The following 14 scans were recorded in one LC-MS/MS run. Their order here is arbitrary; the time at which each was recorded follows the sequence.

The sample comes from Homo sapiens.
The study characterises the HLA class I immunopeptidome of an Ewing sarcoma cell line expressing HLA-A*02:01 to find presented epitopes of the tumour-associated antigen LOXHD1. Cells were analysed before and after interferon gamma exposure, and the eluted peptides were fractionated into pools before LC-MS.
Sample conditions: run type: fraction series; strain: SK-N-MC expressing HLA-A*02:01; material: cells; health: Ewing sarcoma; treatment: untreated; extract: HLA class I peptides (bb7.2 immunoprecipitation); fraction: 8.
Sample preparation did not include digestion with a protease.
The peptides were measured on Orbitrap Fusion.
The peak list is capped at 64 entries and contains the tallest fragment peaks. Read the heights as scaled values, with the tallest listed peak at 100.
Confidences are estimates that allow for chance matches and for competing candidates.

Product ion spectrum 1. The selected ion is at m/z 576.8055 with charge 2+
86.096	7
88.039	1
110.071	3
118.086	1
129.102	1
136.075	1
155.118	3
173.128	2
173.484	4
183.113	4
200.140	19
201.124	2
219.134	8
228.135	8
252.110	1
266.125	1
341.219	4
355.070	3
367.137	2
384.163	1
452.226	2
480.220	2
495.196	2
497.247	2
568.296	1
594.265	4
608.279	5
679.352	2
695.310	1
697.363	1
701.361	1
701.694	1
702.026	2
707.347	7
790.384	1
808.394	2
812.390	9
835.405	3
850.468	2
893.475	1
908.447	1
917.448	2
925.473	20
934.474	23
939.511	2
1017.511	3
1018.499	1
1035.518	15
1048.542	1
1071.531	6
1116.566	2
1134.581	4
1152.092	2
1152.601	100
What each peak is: immonium L/I (86.096), immonium D (88.039), immonium H (110.071), y1 (118.086), a2 (200.140), y2-H2O (201.124), y2 (219.134), b2 (228.135), internal-NH (252.110), internal-HQ (266.125), b3 (341.219), internal-DNH (367.137), internal-IDNH (480.220), internal-DNHQ (495.196), p-NH3++ (568.296), y6-H2O (679.352), y6 (697.363), b6 (707.347), y7 (812.390), b7 (835.405), y8-NH3 (908.447), b8-NH3 (917.448), y8 (925.473), b8 (934.474), b9-H2O (1017.511), b9-NH3 (1018.499), b9 (1035.518), p (1152.601)
Likeliest peptide: NLIDNHQVTV (0.99)
Elution time: 54.1 minutes

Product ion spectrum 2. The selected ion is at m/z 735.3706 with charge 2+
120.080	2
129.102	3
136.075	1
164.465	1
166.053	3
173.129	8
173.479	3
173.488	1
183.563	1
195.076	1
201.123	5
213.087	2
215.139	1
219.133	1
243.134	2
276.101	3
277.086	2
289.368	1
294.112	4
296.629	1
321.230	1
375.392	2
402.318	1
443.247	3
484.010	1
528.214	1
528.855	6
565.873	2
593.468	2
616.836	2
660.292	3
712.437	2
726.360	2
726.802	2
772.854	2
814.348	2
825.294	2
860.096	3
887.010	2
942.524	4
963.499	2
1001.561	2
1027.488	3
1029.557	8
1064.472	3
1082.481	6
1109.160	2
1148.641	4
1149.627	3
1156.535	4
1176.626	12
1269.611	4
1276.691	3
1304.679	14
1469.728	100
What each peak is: immonium F (120.080), y1 (166.053), a2 (173.129), b2 (201.123), y2-H2O (276.101), y2-NH3 (277.086), y2 (294.112), b4 (443.247), y4 (528.214), b6 (712.437), p-H2O++ (726.360), b8 (942.524), a9 (1001.561), y8 (1027.488), b9 (1029.557), y9 (1156.535), b10 (1176.626), y10 (1269.611), a11 (1276.691), b11 (1304.679), p (1469.728)
Likeliest peptide: SILEIRETSFQM(ox) (0.99)
Elution time: 68.8 minutes

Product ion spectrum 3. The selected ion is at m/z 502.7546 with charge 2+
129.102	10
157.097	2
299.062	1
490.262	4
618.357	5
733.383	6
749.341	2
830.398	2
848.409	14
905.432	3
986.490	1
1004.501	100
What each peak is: a2 (129.102), b2 (157.097), y4 (490.262), y5 (618.357), y6 (733.383), y7-H2O (830.398), y7 (848.409), p (1004.501)
Likeliest peptide: GVDDKSREV (0.99)
Elution time: 20.1 minutes

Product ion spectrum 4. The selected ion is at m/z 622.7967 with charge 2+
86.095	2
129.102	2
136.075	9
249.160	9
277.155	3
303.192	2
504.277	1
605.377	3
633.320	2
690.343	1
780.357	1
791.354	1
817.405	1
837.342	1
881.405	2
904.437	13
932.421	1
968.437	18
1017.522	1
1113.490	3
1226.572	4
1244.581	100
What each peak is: immonium L/I (86.095), immonium Y (136.075), a2 (249.160), b2 (277.155), y4 (504.277), y5 (633.320), y6 (780.357), y7-CH4SO (817.405), y7 (881.405), y8-CH4SO (904.437), y8 (968.437), y9-CH4SO (1017.522), b9 (1113.490), p (1244.581)
Likeliest peptide: YLSTM(ox)ERSEL (0.99)
Elution time: 41.0 minutes

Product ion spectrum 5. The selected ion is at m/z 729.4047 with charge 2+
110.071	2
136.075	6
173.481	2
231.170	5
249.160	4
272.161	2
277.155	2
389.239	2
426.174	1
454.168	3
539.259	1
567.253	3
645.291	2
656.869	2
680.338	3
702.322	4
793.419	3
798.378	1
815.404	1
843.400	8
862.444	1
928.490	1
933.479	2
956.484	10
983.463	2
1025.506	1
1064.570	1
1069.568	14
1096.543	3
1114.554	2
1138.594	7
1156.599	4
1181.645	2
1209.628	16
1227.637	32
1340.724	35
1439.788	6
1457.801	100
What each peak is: immonium H (110.071), immonium Y (136.075), y2 (231.170), a2 (249.160), internal-ISA (272.161), b2 (277.155), y4 (389.239), internal-SDNH (454.168), a7 (815.404), b7 (843.400), a8 (928.490), b8 (956.484), b9 (1069.568), b10-H2O (1138.594), b10 (1156.599), y11 (1181.645), b11-H2O (1209.628), b11 (1227.637), b12 (1340.724), p (1457.801)
Likeliest peptide: YLSDNHILISALV (0.99)
Elution time: 92.5 minutes

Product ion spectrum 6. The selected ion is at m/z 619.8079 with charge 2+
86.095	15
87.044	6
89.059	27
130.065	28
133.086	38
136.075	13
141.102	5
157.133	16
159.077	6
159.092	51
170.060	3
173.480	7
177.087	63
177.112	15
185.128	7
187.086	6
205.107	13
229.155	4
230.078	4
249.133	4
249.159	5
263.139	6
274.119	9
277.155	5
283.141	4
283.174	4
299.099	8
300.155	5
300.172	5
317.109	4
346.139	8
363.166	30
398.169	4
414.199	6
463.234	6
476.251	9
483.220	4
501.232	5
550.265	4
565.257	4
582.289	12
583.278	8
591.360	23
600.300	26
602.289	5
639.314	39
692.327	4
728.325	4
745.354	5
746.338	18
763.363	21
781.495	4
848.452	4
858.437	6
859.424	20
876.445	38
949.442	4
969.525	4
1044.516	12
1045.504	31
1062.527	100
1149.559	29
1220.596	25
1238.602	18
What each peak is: immonium L/I (86.095), immonium Y (136.075), a2 (157.133), y2-H2O (159.077), immonium W (159.092), y2 (177.087), b2 (185.128), internal-DN (230.078), internal-YL-CO (249.159), internal-VY (263.139), internal-WS (274.119), internal-YL (277.155), internal-DNS-H2O (299.099), b3 (300.155), internal-LW (300.172), internal-DNS (317.109), y3 (363.166), b4 (414.199), internal-YLW (463.234), y4 (476.251), b5-H2O (483.220), b5 (501.232), internal-YLWS (550.265), b6-H2O (582.289), b6-NH3 (583.278), b6 (600.300), y5 (639.314), b7-H2O (745.354), b7-NH3 (746.338), b7 (763.363), a8 (848.452), b8-H2O (858.437), b8-NH3 (859.424), b8 (876.445), b9-H2O (1044.516), b9-NH3 (1045.504), b9 (1062.527), b10 (1149.559), p (1238.602)
Likeliest peptide: ALDNSVYLWSA (0.99)
Elution time: 94.3 minutes

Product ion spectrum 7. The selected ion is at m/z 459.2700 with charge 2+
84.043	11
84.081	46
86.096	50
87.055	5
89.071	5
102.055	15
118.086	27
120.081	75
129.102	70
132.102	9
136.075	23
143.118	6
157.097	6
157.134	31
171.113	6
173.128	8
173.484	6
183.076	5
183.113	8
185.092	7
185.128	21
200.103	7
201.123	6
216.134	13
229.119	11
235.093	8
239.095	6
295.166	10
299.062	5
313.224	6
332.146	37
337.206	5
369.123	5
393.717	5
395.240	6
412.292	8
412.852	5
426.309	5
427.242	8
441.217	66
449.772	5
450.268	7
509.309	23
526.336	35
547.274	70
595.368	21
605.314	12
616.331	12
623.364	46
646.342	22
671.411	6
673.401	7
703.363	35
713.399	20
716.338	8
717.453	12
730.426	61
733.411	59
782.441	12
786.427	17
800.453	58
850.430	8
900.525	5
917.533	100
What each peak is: immonium E-H2O (84.043), immonium K-NH3 (84.081), immonium L/I (86.096), immonium E (102.055), y1 (118.086), a2 (157.134), b2 (185.128), y2-H2O (229.119), b3 (313.224), internal-LKLG (412.292), b4 (426.309), p-H2O++ (450.268), y6 (605.314), b7 (671.411), y7 (733.411), b8-H2O (782.441), b8 (800.453), p (917.533)
Likeliest peptide: ALKLGSTEV (0.99)
Elution time: 48.3 minutes

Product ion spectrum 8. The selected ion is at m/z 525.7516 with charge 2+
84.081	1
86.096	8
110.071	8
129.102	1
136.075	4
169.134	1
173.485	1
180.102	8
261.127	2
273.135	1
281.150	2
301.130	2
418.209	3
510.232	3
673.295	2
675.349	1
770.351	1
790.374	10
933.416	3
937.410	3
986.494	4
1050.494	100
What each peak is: immonium L/I (86.096), immonium H (110.071), immonium Y (136.075), b2 (261.127), y2 (281.150), y3 (418.209), y6 (675.349), b7 (770.351), y7 (790.374), b8 (933.416), y8 (937.410), p (1050.494)
Likeliest peptide: LM(ox)DGTVHYV (0.99)
Elution time: 41.5 minutes

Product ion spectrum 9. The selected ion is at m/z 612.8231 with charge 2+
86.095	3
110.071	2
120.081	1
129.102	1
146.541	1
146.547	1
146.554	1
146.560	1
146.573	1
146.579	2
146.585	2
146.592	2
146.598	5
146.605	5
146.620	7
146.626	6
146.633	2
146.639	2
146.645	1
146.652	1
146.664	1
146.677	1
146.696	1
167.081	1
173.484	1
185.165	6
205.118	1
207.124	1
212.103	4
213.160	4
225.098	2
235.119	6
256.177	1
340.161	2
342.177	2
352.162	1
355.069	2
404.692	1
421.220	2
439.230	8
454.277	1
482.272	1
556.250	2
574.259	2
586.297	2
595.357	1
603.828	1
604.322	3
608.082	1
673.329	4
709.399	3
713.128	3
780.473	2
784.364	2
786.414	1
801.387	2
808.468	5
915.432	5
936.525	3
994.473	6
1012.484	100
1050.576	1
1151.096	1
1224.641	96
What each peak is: immonium L/I (86.095), immonium H (110.071), immonium F (120.081), a2 (185.165), y2 (205.118), internal-PH-CO (207.124), internal-PN (212.103), b2 (213.160), internal-HS (225.098), internal-PH (235.119), internal-PNQ (340.161), y3 (342.177), y4-H2O (421.220), y4 (439.230), internal-PNQSF (574.259), y5 (586.297), y6 (673.329), y7-NH3 (784.364), b7 (786.414), y7 (801.387), y8 (915.432), y9-H2O (994.473), y9 (1012.484), p (1224.641)
Likeliest peptide: VLPNQSFPHSV (0.99)
Elution time: 53.1 minutes

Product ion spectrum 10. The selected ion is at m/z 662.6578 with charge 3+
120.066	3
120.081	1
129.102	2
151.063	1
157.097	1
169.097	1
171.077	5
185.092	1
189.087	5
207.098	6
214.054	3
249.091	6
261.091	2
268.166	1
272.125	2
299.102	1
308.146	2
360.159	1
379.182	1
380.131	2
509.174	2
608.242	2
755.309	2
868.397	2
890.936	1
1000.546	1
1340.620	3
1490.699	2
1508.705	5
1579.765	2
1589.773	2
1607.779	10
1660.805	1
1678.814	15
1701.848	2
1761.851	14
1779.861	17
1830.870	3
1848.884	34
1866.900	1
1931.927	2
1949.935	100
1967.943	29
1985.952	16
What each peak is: y1 (120.066), immonium F (120.081), internal-PA (169.097), b2-CH4SO (185.092), y2-H2O (189.087), y2 (207.098), b2 (249.091), internal-ME (261.091), internal-PAV (268.166), y3 (308.146), internal-MEV (360.159), y4 (379.182), b3 (380.131), b4 (509.174), b5 (608.242), b6 (755.309), b7 (868.397), b11 (1340.620), b13-H2O (1490.699), b13 (1508.705), b14-H2O (1589.773), b14 (1607.779), b15-H2O (1660.805), b15 (1678.814), b16-H2O (1761.851), b16 (1779.861), b17-H2O (1848.884), b17 (1866.900), p (1985.952)
Likeliest peptide: TM(ox)MEVFLQEKSPAVATST (0.95)
Elution time: 68.9 minutes

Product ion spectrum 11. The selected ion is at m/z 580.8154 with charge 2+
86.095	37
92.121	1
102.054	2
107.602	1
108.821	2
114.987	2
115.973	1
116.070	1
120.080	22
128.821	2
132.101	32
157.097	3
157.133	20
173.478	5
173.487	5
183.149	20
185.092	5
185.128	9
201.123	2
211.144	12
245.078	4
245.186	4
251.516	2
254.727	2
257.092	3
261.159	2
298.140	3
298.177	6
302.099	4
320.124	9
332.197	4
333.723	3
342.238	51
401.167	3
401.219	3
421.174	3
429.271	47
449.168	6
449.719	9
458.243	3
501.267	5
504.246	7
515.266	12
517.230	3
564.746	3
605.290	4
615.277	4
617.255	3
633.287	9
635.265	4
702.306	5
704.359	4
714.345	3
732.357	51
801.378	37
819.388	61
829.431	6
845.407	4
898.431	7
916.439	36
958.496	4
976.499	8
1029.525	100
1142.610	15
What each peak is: immonium L/I (86.095), immonium E (102.054), immonium F (120.080), y1 (132.101), internal-SP-CO (157.097), a2 (157.133), internal-PL-CO (183.149), internal-SP (185.092), b2 (185.128), internal-PL (211.144), internal-DE (245.078), y2 (245.186), internal-LF (261.159), internal-SPL (298.177), internal-GDE (302.099), internal-FGD (320.124), b3 (332.197), y3 (342.238), internal-GDEV (401.167), y4 (429.271), internal-FGDE (449.168), b5 (504.246), a6 (605.290), b6-H2O (615.277), b6 (633.287), a7 (704.359), b7-H2O (714.345), b7 (732.357), b8-H2O (801.378), b8 (819.388), y8 (829.431), b9-H2O (898.431), b9 (916.439), y9-H2O (958.496), y9 (976.499), b10 (1029.525)
Likeliest peptide: ALFGDEVSPLL (0.99)
Elution time: 107.8 minutes

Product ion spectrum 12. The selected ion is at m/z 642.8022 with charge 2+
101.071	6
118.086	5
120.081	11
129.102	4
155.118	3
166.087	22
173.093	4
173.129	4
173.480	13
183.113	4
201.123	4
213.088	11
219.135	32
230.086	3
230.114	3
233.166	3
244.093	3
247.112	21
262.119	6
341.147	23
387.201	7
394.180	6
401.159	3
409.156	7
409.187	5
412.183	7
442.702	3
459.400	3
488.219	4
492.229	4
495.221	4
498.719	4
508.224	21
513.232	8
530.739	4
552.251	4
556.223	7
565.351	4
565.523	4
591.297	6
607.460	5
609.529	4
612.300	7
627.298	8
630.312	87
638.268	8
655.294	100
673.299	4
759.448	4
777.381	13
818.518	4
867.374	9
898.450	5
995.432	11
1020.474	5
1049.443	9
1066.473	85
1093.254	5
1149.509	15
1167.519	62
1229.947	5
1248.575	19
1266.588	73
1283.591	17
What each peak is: immonium Q (101.071), y1 (118.086), immonium F (120.081), internal-AT (173.093), b2-CH4SO (183.113), y2-H2O (201.123), internal-PD (213.088), y2 (219.135), internal-DQ (244.093), b2 (247.112), internal-FN (262.119), internal-PDQ (341.147), b3 (394.180), internal-M(ox)FN (409.156), internal-FNF (409.187), internal-PDQA (412.183), internal-FPDQ (488.219), b4 (508.224), internal-PDQAT (513.232), internal-M(ox)FNF (556.223), b5-CH4SO (591.297), y6-H2O (612.300), a5 (627.298), y6 (630.312), b5-NH3 (638.268), b5 (655.294), y7 (777.381), b7 (867.374), b8 (995.432), y9-H2O (1020.474), b9-NH3 (1049.443), b9 (1066.473), b10-H2O (1149.509), b10 (1167.519)
Likeliest peptide: VM(ox)FNFPDQATV (0.99)
Elution time: 84.7 minutes

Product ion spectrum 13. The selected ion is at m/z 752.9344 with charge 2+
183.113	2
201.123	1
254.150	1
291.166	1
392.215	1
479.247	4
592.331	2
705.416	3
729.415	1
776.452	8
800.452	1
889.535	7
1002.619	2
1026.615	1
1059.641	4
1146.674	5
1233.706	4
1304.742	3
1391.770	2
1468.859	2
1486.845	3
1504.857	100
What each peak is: b2-H2O (183.113), b2 (201.123), b3-H2O (254.150), y3 (291.166), y4 (392.215), y5 (479.247), y6 (592.331), y7 (705.416), b8 (729.415), y8 (776.452), b9 (800.452), y9 (889.535), y10 (1002.619), b11 (1026.615), y11 (1059.641), y12 (1146.674), y13 (1233.706), y14 (1304.742), y15 (1391.770), p (1504.857)
Likeliest peptide: ISASSGLIALLSTGSK (0.99)
Elution time: 89.4 minutes

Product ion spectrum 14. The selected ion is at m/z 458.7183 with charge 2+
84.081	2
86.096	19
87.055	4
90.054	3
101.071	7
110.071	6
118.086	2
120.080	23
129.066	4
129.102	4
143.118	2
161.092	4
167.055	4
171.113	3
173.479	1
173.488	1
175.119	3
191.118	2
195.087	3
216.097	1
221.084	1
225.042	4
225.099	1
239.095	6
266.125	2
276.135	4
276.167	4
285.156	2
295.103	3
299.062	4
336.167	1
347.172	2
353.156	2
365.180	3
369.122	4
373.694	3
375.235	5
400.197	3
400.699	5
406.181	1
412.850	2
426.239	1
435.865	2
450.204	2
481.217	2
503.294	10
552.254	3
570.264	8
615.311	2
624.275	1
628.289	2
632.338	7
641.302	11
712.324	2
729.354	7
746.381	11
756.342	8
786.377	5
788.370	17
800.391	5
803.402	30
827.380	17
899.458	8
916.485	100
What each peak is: y1 (90.054), a2 (101.071), immonium H (110.071), immonium F (120.080), b2 (129.066), y2 (161.092), internal-AGH (266.125), b3 (276.135), b4 (347.172), internal-HSQ (353.156), p-NH3++ (450.204), y6-H2O (552.254), y6 (570.264), y7-NH3 (624.275), b7 (628.289), y7 (641.302), b8 (756.342), y8 (788.370), b9 (827.380)
Likeliest peptide: GAFAGHSQAA (0.99)
Elution time: 22.9 minutes